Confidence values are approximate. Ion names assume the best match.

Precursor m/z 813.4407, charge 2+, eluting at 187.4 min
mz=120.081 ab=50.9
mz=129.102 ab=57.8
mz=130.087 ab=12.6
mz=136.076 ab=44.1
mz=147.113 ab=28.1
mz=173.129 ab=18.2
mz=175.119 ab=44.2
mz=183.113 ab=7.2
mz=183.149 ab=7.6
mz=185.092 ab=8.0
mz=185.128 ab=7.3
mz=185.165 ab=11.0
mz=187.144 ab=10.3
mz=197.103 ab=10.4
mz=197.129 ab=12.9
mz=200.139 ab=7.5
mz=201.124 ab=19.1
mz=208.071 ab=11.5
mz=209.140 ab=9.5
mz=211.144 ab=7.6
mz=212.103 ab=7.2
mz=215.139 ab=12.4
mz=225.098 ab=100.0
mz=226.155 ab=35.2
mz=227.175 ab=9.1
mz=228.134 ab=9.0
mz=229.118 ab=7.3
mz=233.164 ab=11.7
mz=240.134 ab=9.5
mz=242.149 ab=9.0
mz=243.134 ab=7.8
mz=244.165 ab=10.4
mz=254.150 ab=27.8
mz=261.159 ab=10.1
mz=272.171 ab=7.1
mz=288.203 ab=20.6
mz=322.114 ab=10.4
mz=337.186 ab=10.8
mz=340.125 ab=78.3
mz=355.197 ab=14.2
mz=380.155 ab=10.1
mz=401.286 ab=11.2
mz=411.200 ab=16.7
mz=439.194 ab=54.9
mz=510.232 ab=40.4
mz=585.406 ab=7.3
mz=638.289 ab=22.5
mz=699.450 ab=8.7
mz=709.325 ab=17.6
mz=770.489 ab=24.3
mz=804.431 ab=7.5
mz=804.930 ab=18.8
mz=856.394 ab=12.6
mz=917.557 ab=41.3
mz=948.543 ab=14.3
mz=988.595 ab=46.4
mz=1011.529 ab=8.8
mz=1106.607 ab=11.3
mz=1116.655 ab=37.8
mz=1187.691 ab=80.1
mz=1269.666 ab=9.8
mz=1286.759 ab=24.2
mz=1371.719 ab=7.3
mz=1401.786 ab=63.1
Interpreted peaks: 175.119 y(1), 288.203 y(2), 401.286 y(3), 585.406 y(5), 699.450 y(6), 770.489 y(7), 917.557 y(8), 988.595 y(9), 1116.655 y(10), 1187.691 y(11), 1286.759 y(12), 1401.786 y(13), 225.098 b(2), 340.125 b(3), 439.194 b(4), 510.232 b(5), 638.289 b(6), 709.325 b(7), 856.394 b(8), 322.114 b(3)-H2O, 197.103 a(2), 411.200 a(4), 804.431 prec-H2O 2+, 804.930 prec-NH3 2+, 185.128 internal AL, 227.175 internal LL, 120.081 immonium F
Best hit: SHDVAQAFANALLLR
P(correct): 99%
Modifications: none
Chemical formula: C72H116N22O21
Intensity explained: 62%
Bonds covered: 12 of 14
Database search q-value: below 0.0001
Protein: Serine/threonine-protein kinase Smg1 (nonC, Q70PP2)
Position in protein: 79-93
Neutral mass: 1624.867 Da
Order not fixed by the main ion series: S1-H2, A11-L12

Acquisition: In terms of species, the sample is from Drosophila melanogaster. Conditions of this sample: strain: S2R+; material: cells; genotype: control knockdown (lacZ dsRNA). The protease here was trypsin. Instrument used: Q Exactive Plus. Fragmentation used: HCD.